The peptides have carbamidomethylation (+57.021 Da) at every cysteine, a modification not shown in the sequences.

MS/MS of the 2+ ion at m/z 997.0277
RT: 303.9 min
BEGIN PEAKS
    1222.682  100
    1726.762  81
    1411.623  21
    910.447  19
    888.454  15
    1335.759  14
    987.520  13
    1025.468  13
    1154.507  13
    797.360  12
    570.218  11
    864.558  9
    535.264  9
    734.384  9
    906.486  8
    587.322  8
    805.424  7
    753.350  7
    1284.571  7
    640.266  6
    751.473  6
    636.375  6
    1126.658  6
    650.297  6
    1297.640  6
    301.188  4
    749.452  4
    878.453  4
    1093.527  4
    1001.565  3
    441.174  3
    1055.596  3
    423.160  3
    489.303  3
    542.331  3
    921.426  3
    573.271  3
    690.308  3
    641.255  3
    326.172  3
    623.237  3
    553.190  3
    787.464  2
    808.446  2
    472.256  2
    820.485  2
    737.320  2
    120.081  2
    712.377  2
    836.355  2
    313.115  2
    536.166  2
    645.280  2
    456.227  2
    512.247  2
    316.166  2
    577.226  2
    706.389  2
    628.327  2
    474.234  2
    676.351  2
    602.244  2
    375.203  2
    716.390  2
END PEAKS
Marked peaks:
y5	489.303
y6	636.375
y7	749.452
y8	820.485
y12	1222.682
y13	1335.759
b3-NH3	313.115
b4-NH3	441.174
b5-NH3	570.218
b6-H2O	640.266
b6-NH3	641.255
b7-H2O	753.350
b9-H2O	921.426
internal-PAF	316.166
internal-PAFSA	474.234
internal-PAFSAL	587.322
Imm-F	120.081
Candidate: QNSQEALPAFSALFATVAK, probable
Modifications: none | Molecular formula: C90H141N23O28 | Calculated mass: 1992.0316 Da | Error: +4.6 ppm | Explained intensity: 35% | Backbone bonds with an ion: 6 of 18 | Protein: Transmembrane protein (BN1205_039300, B6KPA4) | Species: Toxoplasma gondii | Observed mass: 1992.041 Da
Probable co-eluting peptide: LDFENALTEVKPAFGAEEDLFDSCLR/3 at m/z 996.15, with y4 535.264, b6 690.308, y6 797.360, y7 910.447, y8 1025.468, y9 1154.507, y15 1726.762

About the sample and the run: The study's record names Homo sapiens and Toxoplasma gondii RH. Experimental condition: strain: RH AP2XII-1 mAID / AP2XI-2 mAID; material: infected human foreskin fibroblast cells; genotype: AP2XII-1 and AP2XI-2 conditional double knockdown (auxin-inducible degron); treatment: indole-3-acetic acid (AP2 depletion); time: 48 h; medium: DMEM with 10% fetal bovine serum. The proteins underwent trypsin digestion. The instrument used was Q Exactive HF.